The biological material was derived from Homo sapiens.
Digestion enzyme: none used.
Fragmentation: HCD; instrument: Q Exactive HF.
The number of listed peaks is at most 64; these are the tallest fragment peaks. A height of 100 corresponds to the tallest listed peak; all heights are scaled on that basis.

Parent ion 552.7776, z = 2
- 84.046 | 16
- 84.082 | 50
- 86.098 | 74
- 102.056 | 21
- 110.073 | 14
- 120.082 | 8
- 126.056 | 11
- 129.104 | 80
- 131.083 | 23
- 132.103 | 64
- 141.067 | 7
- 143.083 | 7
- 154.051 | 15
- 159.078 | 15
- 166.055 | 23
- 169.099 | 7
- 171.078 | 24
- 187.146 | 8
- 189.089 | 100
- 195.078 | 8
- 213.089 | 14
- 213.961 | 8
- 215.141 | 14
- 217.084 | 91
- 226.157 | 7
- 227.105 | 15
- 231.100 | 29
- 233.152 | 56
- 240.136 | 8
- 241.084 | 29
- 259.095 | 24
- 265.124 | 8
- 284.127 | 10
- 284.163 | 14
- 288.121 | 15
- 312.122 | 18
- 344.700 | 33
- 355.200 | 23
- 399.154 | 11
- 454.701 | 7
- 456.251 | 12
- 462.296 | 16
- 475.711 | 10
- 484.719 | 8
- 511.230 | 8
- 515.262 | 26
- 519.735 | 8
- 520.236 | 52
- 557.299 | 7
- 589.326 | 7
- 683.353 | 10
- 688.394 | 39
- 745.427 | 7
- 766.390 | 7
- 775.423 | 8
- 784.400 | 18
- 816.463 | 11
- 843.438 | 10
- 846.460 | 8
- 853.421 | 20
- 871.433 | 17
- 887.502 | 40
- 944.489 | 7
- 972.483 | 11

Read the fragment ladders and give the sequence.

The precursor's neutral mass is 1103.541 Da, given m/z 552.7776 and charge 2+.

y series | from C-terminus | start H2O + H+ (19.018):
y1 132.103: +113.085 = L/I
y2 233.152: +101.049 = T
y4 462.296: +229.144 = a gap, perhaps K + T
y6 688.394: +226.098 = a gap, perhaps E + P
y7 775.423: +87.029 = S
y8 846.460: +71.037 = A
How far from the last y ion to MH+? 258.09 = maybe E + E

Combined: (258.09 Da)AS(226.098 Da)(229.144 Da)TL. These steps give only the mass of each gap. Read L as L or I.

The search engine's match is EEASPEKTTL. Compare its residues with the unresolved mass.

Gap 258.09 -> EE (258.085)
Gap 226.098 -> PE (226.095)
Gap 229.144 -> KT (229.143)
The peptide's calculated mass is 1103.535 Da.

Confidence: 90%
Explained peaks: 86.098 = imm L/I; 132.103 = y1; 233.152 = y2; 84.082 = imm K-NH3; 688.394 = y6; 344.700 = y6^2; 231.100 = a2; 241.084 = b2-H2O; 259.095 = b2; 355.200 = int. PEK; 102.056 = a1; 312.122 = b3-H2O; 84.046 = imm E-H2O; 462.296 = y4; 215.141 = y2-H2O; 456.251 = int. PEKT; 399.154 = b4-H2O; 775.423 = y7; 846.460 = y8; 557.299 = int. PEKTT
Likely also present: SEAARPATSTL (2+), giving 217.084 = b2; 288.121 = b3; 515.262 = b5; 589.326 = y6; 683.353 = b7; 745.427 = y7; 784.400 = b8; 816.463 = y8; 871.433 = b9; 887.502 = y9; 972.483 = b10